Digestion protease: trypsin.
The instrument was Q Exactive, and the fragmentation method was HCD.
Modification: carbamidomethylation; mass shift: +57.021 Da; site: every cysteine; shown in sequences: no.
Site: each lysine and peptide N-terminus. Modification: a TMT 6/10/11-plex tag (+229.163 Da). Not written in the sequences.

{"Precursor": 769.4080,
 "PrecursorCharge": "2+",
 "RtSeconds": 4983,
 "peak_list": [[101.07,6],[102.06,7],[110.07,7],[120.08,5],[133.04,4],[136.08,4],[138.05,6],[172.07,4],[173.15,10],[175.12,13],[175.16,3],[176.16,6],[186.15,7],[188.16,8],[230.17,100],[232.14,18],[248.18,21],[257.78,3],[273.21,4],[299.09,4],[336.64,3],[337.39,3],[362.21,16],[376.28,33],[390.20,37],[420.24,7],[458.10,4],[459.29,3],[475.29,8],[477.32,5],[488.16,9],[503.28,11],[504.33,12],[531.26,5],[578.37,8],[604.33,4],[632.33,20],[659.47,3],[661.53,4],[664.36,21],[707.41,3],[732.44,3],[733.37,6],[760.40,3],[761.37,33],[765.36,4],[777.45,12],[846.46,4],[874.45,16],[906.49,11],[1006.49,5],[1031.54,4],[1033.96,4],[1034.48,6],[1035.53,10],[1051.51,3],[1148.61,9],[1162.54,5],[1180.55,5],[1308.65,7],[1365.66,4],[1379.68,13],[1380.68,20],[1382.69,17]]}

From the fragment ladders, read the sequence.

Precursor m/z = 769.4080, charge = 2+, neutral mass = 1536.801 Da.

y-ion ladder, read starting at the C-terminus, from H2O plus a proton (19.018):
y1 376.28: +357.26 = K(+229.16)
y2 504.33: +128.05 = Q
y3 664.36: +160.03 = C(+57.02)
y4 777.45: +113.09 = L/I
y5 906.49: +129.04 = E
y6 1035.53: +129.04 = E
y7 1148.61: +113.08 = L/I
Spacing between the final y ion and MH+: 389.20 = C(+57.02) with the terminal +229.16

b series | from N-terminus | start H+ (1.007):
b1 390.20: +389.19 = C(+57.02) with the terminal +229.16
b2 503.28: +113.08 = L/I
b3 632.33: +129.05 = E
b4 761.37: +129.04 = E
b5 874.45: +113.08 = L/I
b6 1034.48: +160.03 = C(+57.02)
b7 1162.54: +128.06 = Q
The gap from the last b ion to the whole peptide (MH+, less water) is 357.26, which corresponds to K(+229.16)

The sequence assigned to this spectrum is CIEELCQK, and its computed mass is 1536.805 Da. Caveat: nothing in these steps tells L from I.

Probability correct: 99%
Matched peaks:
imm(Q) 101.07
imm(E) 102.06
imm(C(cam)) 133.04
tag ion 230.17
a1 362.21
y1 376.28
b1 390.20
a2 475.29
b2 503.28
y2 504.33
a3 604.33
b3 632.33
y3 664.36
a4 733.37
precursor-H2O 2+ 760.40
b4 761.37
y4 777.45
a5 846.46
b5 874.45
y5 906.49
a6 1006.49
b6 1034.48
y6 1035.53
y7 1148.61
b7 1162.54